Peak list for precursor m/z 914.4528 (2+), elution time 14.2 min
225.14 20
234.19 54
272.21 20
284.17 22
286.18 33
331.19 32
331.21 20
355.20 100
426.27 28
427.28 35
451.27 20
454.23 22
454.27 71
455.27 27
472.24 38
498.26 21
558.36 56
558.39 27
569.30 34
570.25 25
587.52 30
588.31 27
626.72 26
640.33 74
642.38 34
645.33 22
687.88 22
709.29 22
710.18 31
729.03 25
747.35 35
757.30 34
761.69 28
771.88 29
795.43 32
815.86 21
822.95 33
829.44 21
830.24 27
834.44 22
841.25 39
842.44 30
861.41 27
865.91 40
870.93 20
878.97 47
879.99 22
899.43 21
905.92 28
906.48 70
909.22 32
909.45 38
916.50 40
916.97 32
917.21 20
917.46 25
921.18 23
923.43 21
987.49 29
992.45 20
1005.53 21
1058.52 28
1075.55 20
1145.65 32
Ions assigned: y2 +SK at 234.19; y5 +PLN at 558.36; y10 at 1075.55; y13++ +N(deam)AI at 687.88; y17++ at 878.97; b4 at 355.20; b5 +V at 454.27; b6 +N(deam) at 569.30; b7 +A at 640.33; y3-NH3 at 331.21; y9-NH3 at 987.49; y10-NH3 at 1058.52; a5 at 426.27; b5 iso1 at 455.27
Matches:
1. APADVN(deam)AIADETTPLNSK (prob. 98%)
Modifications: deamidation on N6 | Elemental formula: C77H126N20O31 | Intensity explained: 30% | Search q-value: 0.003 | Taxon: Saccharomyces cerevisiae | Residues the ladder does not order: P2-D4, A9-T13, P14-N16, S17-K18

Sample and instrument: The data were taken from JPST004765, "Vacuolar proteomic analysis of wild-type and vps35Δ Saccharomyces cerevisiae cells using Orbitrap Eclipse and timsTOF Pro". Derived from Saccharomyces cerevisiae. Sample conditions: strain: BY4741; material: isolated vacuoles; genotype: vps35 deletion; time: stationary phase. Protease: trypsin. Fragments were measured at unit resolution, so match them within 0.5 m/z.